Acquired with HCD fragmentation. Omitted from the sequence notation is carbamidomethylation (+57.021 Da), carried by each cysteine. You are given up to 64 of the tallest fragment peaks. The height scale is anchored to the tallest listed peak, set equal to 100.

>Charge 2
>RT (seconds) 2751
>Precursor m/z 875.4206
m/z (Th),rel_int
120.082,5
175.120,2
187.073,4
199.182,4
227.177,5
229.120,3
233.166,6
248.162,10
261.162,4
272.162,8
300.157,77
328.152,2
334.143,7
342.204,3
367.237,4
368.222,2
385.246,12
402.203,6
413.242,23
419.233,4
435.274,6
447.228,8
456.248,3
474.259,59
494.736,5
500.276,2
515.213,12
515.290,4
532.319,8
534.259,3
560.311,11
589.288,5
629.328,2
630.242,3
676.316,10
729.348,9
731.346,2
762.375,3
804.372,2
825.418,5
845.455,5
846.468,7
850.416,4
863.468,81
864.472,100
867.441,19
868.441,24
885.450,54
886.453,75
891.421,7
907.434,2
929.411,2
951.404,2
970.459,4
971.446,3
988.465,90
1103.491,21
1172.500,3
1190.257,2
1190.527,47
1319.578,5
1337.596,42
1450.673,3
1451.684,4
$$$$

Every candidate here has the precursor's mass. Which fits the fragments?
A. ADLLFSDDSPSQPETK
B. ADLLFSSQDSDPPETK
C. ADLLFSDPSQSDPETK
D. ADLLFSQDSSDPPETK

Answer C: ADLLFSDPSQSDPETK.

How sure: very high, 99%
Fragment matches: y2 at 248.162 | y4 at 474.259 | y5 at 589.288 | y6 at 676.316 | y7 at 804.372 | y9 at 988.465 | y9^2 at 494.736 | y10 at 1103.491 | y11 at 1190.527 | y12 at 1337.596 | y13 at 1450.673 | b2 at 187.073 | b3 at 300.157 | b4 at 413.242 | b5 at 560.311 | b7 at 762.375 | y4-18 at 456.248 | y9-18 at 970.459 | y9-17 at 971.446 | y12-18 at 1319.578 | b6-18 at 629.328 | a3 at 272.162 | a4 at 385.246 | a5 at 532.319 | internal-LL-28 at 199.182 | internal-LL at 227.177 | internal-DL at 229.120 | internal-LF-28 at 233.166 | internal-LF at 261.162 | internal-PET at 328.152 | internal-DLL at 342.204 | internal-PSQSD at 515.213 | immonium F at 120.082 | y13 iso1 at 1451.684